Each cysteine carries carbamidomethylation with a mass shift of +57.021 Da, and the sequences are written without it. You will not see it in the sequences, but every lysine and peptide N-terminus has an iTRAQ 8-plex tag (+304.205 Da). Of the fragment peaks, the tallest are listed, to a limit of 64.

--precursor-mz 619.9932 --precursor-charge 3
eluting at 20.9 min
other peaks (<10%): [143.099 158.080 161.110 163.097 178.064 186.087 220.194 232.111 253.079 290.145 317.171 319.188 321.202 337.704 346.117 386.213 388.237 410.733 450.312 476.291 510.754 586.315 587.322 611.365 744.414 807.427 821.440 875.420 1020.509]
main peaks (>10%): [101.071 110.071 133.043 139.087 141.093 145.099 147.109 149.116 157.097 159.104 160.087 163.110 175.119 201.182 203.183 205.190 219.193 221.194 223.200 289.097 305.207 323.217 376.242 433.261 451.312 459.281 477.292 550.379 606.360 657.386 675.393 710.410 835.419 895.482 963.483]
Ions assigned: [(451.312, "y1"), (550.379, "y2"), (710.410, "y3"), (895.482, "y5"), (376.242, "b1"), (477.292, "b2"), (675.393, "b4"), (835.419, "b5"), (963.483, "b6"), (1020.509, "b7"), (821.440, "y4-NH3"), (459.281, "b2-H2O"), (657.386, "b4-H2O"), (807.427, "a5"), (346.117, "internal CQG"), (101.071, "Q immonium"), (133.043, "C(cam) immonium"), (305.207, "cleaved tag")]
Likeliest peptide: ATPTCQGQCVK - firm, 99%
Chemical formula: C63[13C]14H132N22[15N]2O24S2
Matched intensity: 43%
Backbone bonds with an ion: 9 of 10
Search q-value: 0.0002
Source protein: Uncharacterized protein (C7M84_006141, A0A3R7PS80)
Protein positions: 364-374
Neutral mass: 1856.958 Da
Specificity: one end was not made by the enzyme
Residues the ladder does not order: P3-T4

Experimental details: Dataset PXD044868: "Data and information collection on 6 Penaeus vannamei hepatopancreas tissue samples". This one is from Penaeus vannamei. Sample conditions: material: hepatopancreas; treatment: white spot syndrome virus infection; time: 12 h post infection. Digestion enzyme: trypsin. Measured on Q Exactive HF.